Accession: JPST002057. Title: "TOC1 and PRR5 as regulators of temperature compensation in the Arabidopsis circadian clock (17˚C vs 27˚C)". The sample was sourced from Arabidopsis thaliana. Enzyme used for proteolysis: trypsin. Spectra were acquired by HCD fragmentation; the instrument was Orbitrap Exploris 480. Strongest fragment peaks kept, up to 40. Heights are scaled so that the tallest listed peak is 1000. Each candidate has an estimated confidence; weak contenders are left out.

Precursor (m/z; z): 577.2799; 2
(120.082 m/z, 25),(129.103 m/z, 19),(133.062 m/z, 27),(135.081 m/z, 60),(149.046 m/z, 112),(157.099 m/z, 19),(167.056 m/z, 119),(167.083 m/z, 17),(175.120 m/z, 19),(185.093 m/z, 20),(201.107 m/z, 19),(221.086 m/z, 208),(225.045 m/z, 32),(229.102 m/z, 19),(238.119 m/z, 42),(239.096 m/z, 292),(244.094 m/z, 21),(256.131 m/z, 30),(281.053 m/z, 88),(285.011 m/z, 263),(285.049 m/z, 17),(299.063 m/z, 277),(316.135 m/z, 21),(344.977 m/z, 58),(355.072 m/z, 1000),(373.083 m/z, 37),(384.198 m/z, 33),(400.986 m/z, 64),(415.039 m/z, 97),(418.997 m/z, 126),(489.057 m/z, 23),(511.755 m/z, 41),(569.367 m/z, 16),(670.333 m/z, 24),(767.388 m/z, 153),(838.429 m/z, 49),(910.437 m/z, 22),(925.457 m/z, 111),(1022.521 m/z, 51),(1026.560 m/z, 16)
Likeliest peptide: MPSAPSNFFR
Match probability: 90%
Mods: none
Molecular formula: C52H76N14O14S
Precursor mass error: +5.7 ppm
Backbone bonds with an ion: 6 of 9
Protein match: FT-interacting protein 1 (FTIP1, Q9FL59)
Protein positions: 775-784
Neutral mass: 1152.545 Da
Order not shown by the fragments: S6-F9
Assigned peaks: y1 (175.120), y5 (670.333), y6 (767.388), y6++ (384.198), y7 (838.429), y8 (925.457), y9 (1022.521), y9++ (511.755), b2 (229.102), b3 (316.135), a2 (201.107), imm. F (120.082)